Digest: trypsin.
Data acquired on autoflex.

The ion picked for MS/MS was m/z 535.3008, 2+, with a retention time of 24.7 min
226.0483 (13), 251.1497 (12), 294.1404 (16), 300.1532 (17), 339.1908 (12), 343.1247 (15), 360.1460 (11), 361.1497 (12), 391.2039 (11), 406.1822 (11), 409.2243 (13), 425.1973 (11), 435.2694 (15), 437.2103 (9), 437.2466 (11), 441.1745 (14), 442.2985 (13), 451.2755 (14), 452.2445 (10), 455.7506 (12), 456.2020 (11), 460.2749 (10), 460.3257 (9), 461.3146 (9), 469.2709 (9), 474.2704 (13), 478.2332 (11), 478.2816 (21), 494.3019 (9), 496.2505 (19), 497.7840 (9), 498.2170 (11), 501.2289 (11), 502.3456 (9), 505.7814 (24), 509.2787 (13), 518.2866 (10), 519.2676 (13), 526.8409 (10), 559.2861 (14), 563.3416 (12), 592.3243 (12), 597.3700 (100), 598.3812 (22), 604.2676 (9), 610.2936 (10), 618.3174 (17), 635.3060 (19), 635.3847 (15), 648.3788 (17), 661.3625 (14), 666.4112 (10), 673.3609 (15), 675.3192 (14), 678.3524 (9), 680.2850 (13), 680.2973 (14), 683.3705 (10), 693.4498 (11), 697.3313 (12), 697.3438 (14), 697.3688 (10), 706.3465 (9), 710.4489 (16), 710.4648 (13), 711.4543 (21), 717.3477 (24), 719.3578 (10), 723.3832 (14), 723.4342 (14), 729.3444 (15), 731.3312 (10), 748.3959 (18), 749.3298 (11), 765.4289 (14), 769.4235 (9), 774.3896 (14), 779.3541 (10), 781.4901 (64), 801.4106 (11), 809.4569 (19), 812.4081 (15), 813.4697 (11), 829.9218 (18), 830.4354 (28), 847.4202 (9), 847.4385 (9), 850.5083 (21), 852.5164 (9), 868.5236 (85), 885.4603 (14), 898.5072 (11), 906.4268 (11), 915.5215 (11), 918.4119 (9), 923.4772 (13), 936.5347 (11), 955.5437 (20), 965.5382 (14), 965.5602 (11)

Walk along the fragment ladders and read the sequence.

In neutral form, the 2+ precursor at m/z 535.3008 has a mass of 1068.587 Da.

We read the y series from the C-terminus, starting from water plus a proton (19.018):
y ion 597.3700: +578.3522 = an open gap
y ion 710.4489: +113.0789 = L/I
y ion 781.4901: +71.0412 = A
y ion 868.5236: +87.0335 = S
y ion 955.5437: +87.0201 = S
Difference between MH+ and the last y ion: 114.05 = N

b-ion series, N-terminus onward, starting at 1.007 (a proton):
b ion 360.1460: +359.1387 = an open gap
b ion 610.2936: +250.1476 = a gap, perhaps H + L/I
b ion 697.3313: +87.0377 = S
Spacing between the final b ion and MH+ minus water: 354.25 = an open gap

The complement of y 597.3700 lies 137.06 from b 610.2936: H

That gives NSSALHS[gap 354.25]; these steps do not settle the rest. Read L as L or I.

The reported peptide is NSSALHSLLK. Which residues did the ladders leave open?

354.25 = LLK (calculated 354.263)
The peptide's calculated mass is 1068.593 Da.

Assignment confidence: 0.99
Peaks accounted for: y5 597.3700 | y6 710.4489 | y7 781.4901 | y8 868.5236 | y9 955.5437 | y9^2 478.2816 | b4 360.1460 | b6 610.2936 | b7 697.3313 | b9 923.4772 | y4-18 442.2985 | y8-18 850.5083 | y9-18^2 469.2709 | b4-17 343.1247 | b5-17 456.2020 | b7-17 680.2973